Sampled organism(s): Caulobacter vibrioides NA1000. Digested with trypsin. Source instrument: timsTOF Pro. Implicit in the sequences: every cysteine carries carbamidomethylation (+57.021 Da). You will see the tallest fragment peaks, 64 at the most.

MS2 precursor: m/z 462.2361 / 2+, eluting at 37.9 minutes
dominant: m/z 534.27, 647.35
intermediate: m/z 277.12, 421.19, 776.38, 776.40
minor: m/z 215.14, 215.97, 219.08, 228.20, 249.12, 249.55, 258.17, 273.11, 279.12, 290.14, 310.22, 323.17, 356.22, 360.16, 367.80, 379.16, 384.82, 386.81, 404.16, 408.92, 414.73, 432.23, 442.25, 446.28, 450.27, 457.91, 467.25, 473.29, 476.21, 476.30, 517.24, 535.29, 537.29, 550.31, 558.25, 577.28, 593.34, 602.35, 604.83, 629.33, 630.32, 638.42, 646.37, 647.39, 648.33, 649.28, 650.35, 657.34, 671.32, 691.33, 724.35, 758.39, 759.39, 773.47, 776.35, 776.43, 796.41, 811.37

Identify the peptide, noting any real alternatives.
FELLMDR
Assignment confidence: near certain
Could also be: nothing close

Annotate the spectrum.
647.35 is y5 | 534.27 is y4 | 421.19 is y3 | 776.40 is y6 | 277.12 is b2 | 249.12 is a2 | 630.32 is y5-NH3 | 404.16 is y3-NH3 | 290.14 is y2 | 273.11 is y2-NH3 | 517.24 is y4-NH3 | 758.39 is y6-H2O

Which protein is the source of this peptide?
DNA polymerase III, delta' subunit (CCNA_01899, A0A0H3C919), residues 265 to 271.